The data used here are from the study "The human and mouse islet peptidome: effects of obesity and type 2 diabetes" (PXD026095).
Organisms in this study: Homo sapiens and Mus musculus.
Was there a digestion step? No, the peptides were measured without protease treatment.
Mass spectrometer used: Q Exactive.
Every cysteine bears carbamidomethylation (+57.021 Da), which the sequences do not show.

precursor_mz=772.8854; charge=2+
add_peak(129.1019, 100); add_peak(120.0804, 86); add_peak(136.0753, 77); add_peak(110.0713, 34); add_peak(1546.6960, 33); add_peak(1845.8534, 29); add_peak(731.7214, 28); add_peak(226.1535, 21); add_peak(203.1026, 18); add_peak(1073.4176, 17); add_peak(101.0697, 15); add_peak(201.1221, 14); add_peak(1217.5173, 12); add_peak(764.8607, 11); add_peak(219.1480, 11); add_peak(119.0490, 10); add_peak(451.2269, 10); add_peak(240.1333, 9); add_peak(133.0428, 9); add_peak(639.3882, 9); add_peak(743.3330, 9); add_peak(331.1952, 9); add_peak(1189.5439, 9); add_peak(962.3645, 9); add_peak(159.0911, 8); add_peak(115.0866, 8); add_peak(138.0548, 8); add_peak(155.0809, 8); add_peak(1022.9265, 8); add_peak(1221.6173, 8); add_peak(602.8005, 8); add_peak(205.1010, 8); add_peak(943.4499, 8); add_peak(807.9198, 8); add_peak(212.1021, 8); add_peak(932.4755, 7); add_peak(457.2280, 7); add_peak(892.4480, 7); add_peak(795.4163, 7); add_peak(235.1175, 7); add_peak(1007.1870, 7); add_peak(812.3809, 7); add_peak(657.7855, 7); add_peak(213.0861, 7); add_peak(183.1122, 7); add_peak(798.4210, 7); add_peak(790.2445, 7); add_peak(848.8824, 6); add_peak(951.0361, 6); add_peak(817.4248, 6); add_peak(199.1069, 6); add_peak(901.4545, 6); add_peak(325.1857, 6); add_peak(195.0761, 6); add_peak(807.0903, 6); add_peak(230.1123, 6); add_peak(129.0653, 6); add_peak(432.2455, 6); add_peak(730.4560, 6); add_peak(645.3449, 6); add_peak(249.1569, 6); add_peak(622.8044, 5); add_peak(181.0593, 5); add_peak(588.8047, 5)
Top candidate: no peptide assigned
Observed mass: 1543.756 Da